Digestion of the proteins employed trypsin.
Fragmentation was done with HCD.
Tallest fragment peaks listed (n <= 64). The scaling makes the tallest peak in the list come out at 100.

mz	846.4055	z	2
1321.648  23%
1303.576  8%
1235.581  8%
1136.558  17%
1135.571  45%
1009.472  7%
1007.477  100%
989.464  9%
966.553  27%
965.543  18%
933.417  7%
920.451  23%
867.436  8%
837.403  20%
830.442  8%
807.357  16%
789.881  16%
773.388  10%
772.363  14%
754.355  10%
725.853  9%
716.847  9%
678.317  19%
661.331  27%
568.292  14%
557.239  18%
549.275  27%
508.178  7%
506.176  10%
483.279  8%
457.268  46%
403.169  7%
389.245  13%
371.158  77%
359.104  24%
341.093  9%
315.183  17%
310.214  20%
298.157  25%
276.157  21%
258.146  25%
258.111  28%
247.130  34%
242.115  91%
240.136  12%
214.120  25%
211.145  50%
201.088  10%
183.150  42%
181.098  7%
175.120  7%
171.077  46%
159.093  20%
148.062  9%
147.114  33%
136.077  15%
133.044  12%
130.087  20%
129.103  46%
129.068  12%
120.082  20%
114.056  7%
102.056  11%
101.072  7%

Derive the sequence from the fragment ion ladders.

The precursor ion at m/z 846.4055 carries charge 2+, so its neutral mass is 1690.796 Da.

The y-ion series, read from the C-terminus, with a start of 19.018 (water plus a proton):
y1 147.114: +128.096 = K
y2 276.157: +129.043 = E
y3 389.245: +113.088 = L/I
y4 549.275: +160.030 = C(+57.02)
y5 678.317: +129.042 = E
y6 807.357: +129.040 = E
y7 920.451: +113.094 = L/I
y8 1007.477: +87.026 = S
y9 1135.571: +128.094 = K
y10 1321.648: +186.077 = W
Gap between the last y ion and the whole peptide (MH+): 370.16 = a gap, left open

b ions, from the N-terminus, starting at a proton (1.007):
b1 114.056: +113.049 = A with the terminal +42.01
b2 171.077: +57.021 = G
b3 242.115: +71.038 = A
b4 371.158: +129.043 = E
b5 557.239: +186.081 = W
b7 772.363: +215.124 = maybe K + S; order not shown
b? 1303.576: +531.213 = a gap, left open
Spacing between the final b ion and MH+ minus water: 370.22 = a gap, left open

The match is the peptide [+42.0106]-AGAEWKSLEEC[+57.0215]LEK. Its calculated mass is 1690.787 Da. The ladders do not distinguish L from I.

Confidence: very high
Matched peaks:
internal GA-CO 101.072
immonium E 102.056
b1 114.056
internal GA 129.068
y1-H2O 129.103
y1-NH3 130.087
immonium C(cam) 133.044
y1 147.114
immonium W 159.093
b2 171.077
internal AE 201.088
a3 214.120
b3 242.115
internal GAE 258.111
y2-H2O 258.146
y2 276.157
internal WK 315.183
b4 371.158
y3 389.245
internal EC[+57.0215]L 403.169
y4 549.275
b5 557.239
y9²⁺ 568.292
y10²⁺ 661.331
y5 678.317
y11-H2O²⁺ 716.847
y11²⁺ 725.853
b7-H2O 754.355
b7 772.363
y13²⁺ 789.881
y6 807.357
parent-H2O²⁺ 837.403
b8-H2O 867.436
y7 920.451
y8-H2O 989.464
y8 1007.477
y9 1135.571
b11 1303.576
y10 1321.648